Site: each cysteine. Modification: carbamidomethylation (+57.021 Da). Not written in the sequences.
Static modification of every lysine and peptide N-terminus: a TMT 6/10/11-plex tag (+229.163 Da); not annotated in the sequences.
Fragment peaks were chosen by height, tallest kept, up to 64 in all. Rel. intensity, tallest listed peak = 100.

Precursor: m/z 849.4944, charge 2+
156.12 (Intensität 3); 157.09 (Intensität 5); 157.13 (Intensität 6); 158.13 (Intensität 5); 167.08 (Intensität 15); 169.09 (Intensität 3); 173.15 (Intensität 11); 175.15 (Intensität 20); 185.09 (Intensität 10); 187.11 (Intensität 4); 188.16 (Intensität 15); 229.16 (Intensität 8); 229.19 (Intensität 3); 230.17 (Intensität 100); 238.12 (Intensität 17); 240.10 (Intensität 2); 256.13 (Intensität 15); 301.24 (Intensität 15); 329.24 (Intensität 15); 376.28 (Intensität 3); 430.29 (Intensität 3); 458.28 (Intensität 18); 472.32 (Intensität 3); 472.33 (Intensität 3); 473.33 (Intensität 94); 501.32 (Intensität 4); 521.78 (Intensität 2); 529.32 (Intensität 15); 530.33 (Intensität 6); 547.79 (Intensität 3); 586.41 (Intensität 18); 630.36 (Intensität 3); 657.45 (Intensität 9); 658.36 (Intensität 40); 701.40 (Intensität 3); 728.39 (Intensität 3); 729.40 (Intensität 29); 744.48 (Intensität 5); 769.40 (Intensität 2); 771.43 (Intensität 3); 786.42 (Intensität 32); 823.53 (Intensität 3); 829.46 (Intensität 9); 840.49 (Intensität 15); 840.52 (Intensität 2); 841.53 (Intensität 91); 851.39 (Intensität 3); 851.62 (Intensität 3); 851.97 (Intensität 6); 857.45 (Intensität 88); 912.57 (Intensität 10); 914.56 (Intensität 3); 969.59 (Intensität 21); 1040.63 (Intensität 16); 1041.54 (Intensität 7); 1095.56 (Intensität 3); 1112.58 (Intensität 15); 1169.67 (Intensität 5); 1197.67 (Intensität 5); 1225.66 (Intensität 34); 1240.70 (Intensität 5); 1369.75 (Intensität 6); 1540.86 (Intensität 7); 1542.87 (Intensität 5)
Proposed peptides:
  VEAEAGAPSALPK (99%)
Mods: only the fixed ones | Chemical formula: C70[13C]8H130N16[15N]2O23 | Explained intensity: 85% | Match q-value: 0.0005 | Order taken from the database: P12-K13
Ion assignments: 167.08 is int PS-H2O; 185.09 is int PS; 230.17 is whole tag; 238.12 is int APS-H2O; 256.13 is int APS; 301.24 is a1; 329.24 is b1; 430.29 is a2; 458.28 is b2; 473.33 is y2; 501.32 is a3; 529.32 is b3; 586.41 is y3; 630.36 is a4; 657.45 is y4; 658.36 is b4; 701.40 is a5; 729.40 is b5; 744.48 is y5; 786.42 is b6; 823.53 is y6-H2O; 829.46 is a7; 840.49 is precursor-H2O^2; 841.53 is y6; 857.45 is b7; 912.57 is y7; 969.59 is y8; 1040.63 is y9; 1041.54 is b9; 1112.58 is b10; 1169.67 is y10; 1197.67 is a11; 1225.66 is b11; 1240.70 is y11; 1369.75 is y12

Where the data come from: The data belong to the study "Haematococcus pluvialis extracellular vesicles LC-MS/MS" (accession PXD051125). Experimental condition: organism: Haematococcus pluvialis; material: extracellular vesicles from culture medium; treatment: high light (350 µmol/m2/s) and sodium acetate (45 mM) stress; extract: exosome protein extraction kit, tryptic peptides; method: TMT labelling, HPLC fractionation, LC-MS/MS. Digestion: trypsin.